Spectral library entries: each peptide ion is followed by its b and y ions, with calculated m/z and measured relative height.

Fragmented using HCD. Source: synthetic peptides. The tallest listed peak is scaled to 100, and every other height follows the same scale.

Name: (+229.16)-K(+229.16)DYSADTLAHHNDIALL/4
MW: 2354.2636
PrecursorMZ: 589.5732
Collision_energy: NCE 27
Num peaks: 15
132.102 13 y_1
245.186 11 y_2
351.731 3 b_2(2+)
566.639 4 b_11(3+)
569.811 4 b_6(2+)
604.653 6 b_12(3+)
620.335 2 b_7(2+)
642.995 50 b_13(3+)
676.877 2 b_8(2+)
680.690 40 b_14(3+)
704.369 100 b_15(3+)
712.395 3 b_9(2+)
742.064 13 b_16(3+)
780.925 3 b_10(2+)
1056.050 1 b_15(2+)

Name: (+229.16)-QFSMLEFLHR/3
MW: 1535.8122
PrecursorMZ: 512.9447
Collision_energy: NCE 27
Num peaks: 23
120.081 21 Imm-F
156.593 2 y_2(2+)
175.119 14 y_1
213.135 5 y_3(2+)
286.669 19 y_4(2+)
312.178 27 y_2
351.190 12 y_5(2+)
407.732 19 y_6(2+)
425.262 33 y_3
473.252 5 y_7(2+)
505.297 13 b_2
516.768 2 y_8(2+)
572.330 71 y_4
592.329 47 b_3
681.858 4 b_9(2+)
701.373 78 y_5
723.370 100 b_4
814.457 29 y_6
836.454 24 b_5
945.497 5 y_7
965.496 22 b_6
1112.565 5 b_7
1225.649 2 b_8

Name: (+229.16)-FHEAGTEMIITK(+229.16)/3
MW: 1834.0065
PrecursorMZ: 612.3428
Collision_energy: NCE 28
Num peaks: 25
295.707 2 y_3(2+)
322.174 3 b_3(2+)
357.692 6 b_4(2+)
376.276 24 y_1
386.203 4 b_5(2+)
436.727 10 b_6(2+)
477.323 67 y_2
482.291 3 y_6(2+)
501.248 100 b_7(2+)
514.298 3 b_2
566.768 88 b_8(2+)
590.407 75 y_3
623.310 36 b_9(2+)
643.340 3 b_3
679.852 4 b_10(2+)
703.492 21 y_4
714.377 3 b_4
730.376 2 b_11(2+)
771.399 3 b_5
834.532 9 y_5
872.446 2 b_6
963.575 3 y_6
1001.489 8 b_7
1132.529 10 b_8
1245.614 4 b_9

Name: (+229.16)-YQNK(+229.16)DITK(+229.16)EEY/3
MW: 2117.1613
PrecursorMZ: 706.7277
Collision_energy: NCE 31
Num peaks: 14
393.234 15 b_1
496.800 15 b_4(2+)
521.292 8 b_2
554.314 100 b_5(2+)
610.856 15 b_6(2+)
661.379 8 b_7(2+)
742.424 8 y_8(2+)
797.424 15 y_4
799.445 15 y_9(2+)
863.475 31 y_10(2+)
898.472 31 y_5
1011.556 46 y_6
1107.620 8 b_5
1126.583 15 y_7

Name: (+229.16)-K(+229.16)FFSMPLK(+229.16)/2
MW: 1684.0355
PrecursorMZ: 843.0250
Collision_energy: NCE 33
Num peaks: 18
376.276 62 y_1
484.802 4 b_4(2+)
489.360 5 y_2
550.322 11 b_5(2+)
586.413 100 y_3
587.428 64 b_1
598.849 3 b_6(2+)
655.391 5 b_7(2+)
717.453 16 y_4
734.497 16 b_2
804.485 19 y_5
881.565 19 b_3
951.553 16 y_6
968.597 22 b_4
1098.622 33 y_7
1099.637 56 b_5
1196.690 2 b_6
1309.774 13 b_7

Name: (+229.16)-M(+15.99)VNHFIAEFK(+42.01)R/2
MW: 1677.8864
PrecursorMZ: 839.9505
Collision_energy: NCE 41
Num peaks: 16
175.119 100 y_1
345.224 16 y_2
377.206 25 b_1
437.726 5 b_5(2+)
476.274 11 b_2
492.293 55 y_3
590.317 14 b_3
594.308 4 b_8(2+)
621.336 15 y_4
692.373 28 y_5
727.376 11 b_4
805.457 22 y_6
952.525 26 y_7
1089.584 14 y_8
1203.627 6 y_9
1302.695 9 y_10

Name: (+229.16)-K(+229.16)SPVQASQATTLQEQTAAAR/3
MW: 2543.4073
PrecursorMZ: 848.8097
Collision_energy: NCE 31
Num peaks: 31
175.119 14 y_1
317.193 7 y_3
337.734 7 b_2(2+)
388.230 7 y_4
435.794 21 b_4(2+)
489.278 14 y_5
499.824 57 b_5(2+)
535.342 50 b_6(2+)
578.858 50 b_7(2+)
617.337 21 y_6
642.887 86 b_8(2+)
678.406 100 b_9(2+)
728.930 50 b_10(2+)
746.379 36 y_7
779.454 36 b_11(2+)
835.996 21 b_12(2+)
870.581 14 b_4
874.438 57 y_8
900.025 21 b_13(2+)
964.546 14 b_14(2+)
987.522 43 y_9
998.640 7 b_5
1069.677 7 b_6
1088.569 50 y_10
1150.137 7 b_18(2+)
1156.709 7 b_7
1189.617 64 y_11
1260.654 43 y_12
1388.713 14 y_13
1475.745 14 y_14
1546.782 14 y_15

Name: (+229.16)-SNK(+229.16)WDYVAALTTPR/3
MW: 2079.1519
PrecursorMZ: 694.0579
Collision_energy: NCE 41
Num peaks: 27
175.119 15 y_1
272.172 16 y_2
317.202 8 b_1
373.219 4 y_3
394.755 8 b_3(2+)
431.245 6 b_2
474.267 5 y_4
487.795 4 b_4(2+)
545.308 100 b_5(2+)
587.351 6 y_5
626.840 32 b_6(2+)
658.388 10 y_6
676.374 32 b_7(2+)
711.893 37 b_8(2+)
729.425 17 y_7
747.411 23 b_9(2+)
803.953 3 b_10(2+)
825.464 1 y_12(2+)
828.494 8 y_8
882.486 2 y_13(2+)
953.527 3 b_13(2+)
991.557 25 y_9
1089.609 4 b_5
1106.584 7 y_10
1252.673 1 b_6
1292.663 5 y_11
1493.815 1 b_9

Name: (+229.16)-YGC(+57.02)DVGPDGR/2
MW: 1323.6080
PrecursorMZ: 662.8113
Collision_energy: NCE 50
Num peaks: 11
175.119 20 y_1
232.140 100 y_2
347.167 1 y_3
393.234 10 b_1
444.220 4 y_4
450.255 9 b_2
501.242 4 y_5
600.310 14 y_6
610.286 7 b_3
725.313 38 b_4
824.381 2 b_5

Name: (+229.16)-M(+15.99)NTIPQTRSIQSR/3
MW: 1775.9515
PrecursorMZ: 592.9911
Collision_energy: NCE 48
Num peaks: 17
175.119 100 y_1
262.151 22 y_2
373.717 14 y_6(2+)
377.206 11 b_1
390.210 16 y_3
424.241 8 y_7(2+)
488.270 1 y_8(2+)
491.249 13 b_2
503.294 13 y_4
536.797 31 y_9(2+)
590.326 28 y_5
592.296 11 b_3
593.339 20 y_10(2+)
643.862 2 y_11(2+)
700.884 10 y_12(2+)
705.380 3 b_4
1072.586 4 y_9

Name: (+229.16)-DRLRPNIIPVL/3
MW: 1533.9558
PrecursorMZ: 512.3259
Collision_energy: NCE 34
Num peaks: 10
132.102 28 y_1
231.170 4 y_2
328.223 11 y_3
345.197 6 b_1
385.745 1 b_4(2+)
491.293 15 b_6(2+)
547.835 54 b_7(2+)
604.377 100 b_8(2+)
652.904 23 b_9(2+)
702.438 38 b_10(2+)

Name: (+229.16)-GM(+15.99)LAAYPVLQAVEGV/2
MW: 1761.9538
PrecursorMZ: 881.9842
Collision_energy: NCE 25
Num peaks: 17
175.108 2 y_2
304.150 7 y_3
403.219 5 y_4
474.256 7 y_5
547.311 2 b_3
602.314 5 y_6
618.348 7 b_4
689.385 22 b_5
715.398 4 y_7
852.449 100 b_6
911.520 11 y_9
1048.570 38 b_8
1074.583 4 y_10
1161.654 25 b_9
1289.713 15 b_10
1360.750 9 b_11
1459.818 5 b_12

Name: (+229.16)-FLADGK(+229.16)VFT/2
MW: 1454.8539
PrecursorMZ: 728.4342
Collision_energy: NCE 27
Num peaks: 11
377.239 17 b_1
490.323 19 b_2
545.837 10 b_6(2+)
561.360 23 b_3
595.371 25 b_7(2+)
668.905 52 b_8(2+)
676.387 100 b_4
780.482 99 y_5
895.509 28 y_6
966.546 21 y_7
1079.630 18 y_8

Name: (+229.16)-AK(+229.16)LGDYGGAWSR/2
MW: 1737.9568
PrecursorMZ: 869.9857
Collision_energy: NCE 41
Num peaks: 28
175.119 32 y_1
262.151 7 y_2
301.207 13 b_1
448.230 4 y_3
519.267 3 y_4
553.834 3 b_6(2+)
576.289 4 y_5
582.345 7 b_7(2+)
610.856 26 b_8(2+)
633.310 9 y_6
646.374 16 b_9(2+)
658.465 18 b_2
719.886 3 y_11(2+)
739.414 3 b_10(2+)
771.549 4 b_3
782.930 3 b_11(2+)
796.374 100 y_7
828.571 4 b_4
911.401 3 y_8
943.598 32 b_5
968.422 10 y_9
1081.506 10 y_10
1106.661 5 b_6
1163.682 3 b_7
1220.704 9 b_8
1291.741 7 b_9
1438.764 3 y_11
1564.852 10 b_11